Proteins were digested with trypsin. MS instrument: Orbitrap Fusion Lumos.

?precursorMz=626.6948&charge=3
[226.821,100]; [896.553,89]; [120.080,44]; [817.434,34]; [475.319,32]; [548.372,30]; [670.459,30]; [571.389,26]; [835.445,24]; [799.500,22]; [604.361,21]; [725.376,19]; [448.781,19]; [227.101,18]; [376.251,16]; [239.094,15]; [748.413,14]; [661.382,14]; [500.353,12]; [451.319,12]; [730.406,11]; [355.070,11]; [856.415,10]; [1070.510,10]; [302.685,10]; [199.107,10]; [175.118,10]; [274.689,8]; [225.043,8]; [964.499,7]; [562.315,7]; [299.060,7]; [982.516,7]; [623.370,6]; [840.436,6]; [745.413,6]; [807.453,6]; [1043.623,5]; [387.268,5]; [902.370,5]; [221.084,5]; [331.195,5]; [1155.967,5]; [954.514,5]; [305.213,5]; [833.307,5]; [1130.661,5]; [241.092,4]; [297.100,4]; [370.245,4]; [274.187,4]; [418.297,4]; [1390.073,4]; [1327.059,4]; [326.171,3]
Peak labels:
175.118	y1 +R
274.187	y2 +V
387.268	y3 +L
500.353	y4 +L
571.389	y5 +A
670.459	y6 +V
799.500	y7 +Q[Deamidated]
896.553	y8 +P
448.781	y8(2+)
1043.623	y9 +F
1130.661	y10 +S
376.251	b1 +[TMTpro]-A
475.319	b2 +V
604.361	b3 +E
661.382	b4 +G
748.413	b5 +S
835.445	b6 +S
982.516	b7 +F
370.245	y3-NH3
730.406	b5-H2O
817.434	b6-H2O
964.499	b7-H2O
807.453	a6
954.514	a7
199.107	int(PQ[Deamidated]-CO)
227.101	int(PQ[Deamidated])
326.171	int(PQ[Deamidated]V)
623.370	int(PQ[Deamidated]VALL)
120.080	Imm-F
305.213	cleaved tag
Matches:
#1 [TMTpro]-AVEGSSFPQ[Deamidated]VALLVR | confident, 99%
Elemental formula: C79[13C]7H141N19[15N]2O25
Monoisotopic mass: 1877.0583 Da
Matched intensity: 63%
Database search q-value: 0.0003
Measured neutral mass: 1877.063 Da
Order taken from the database: none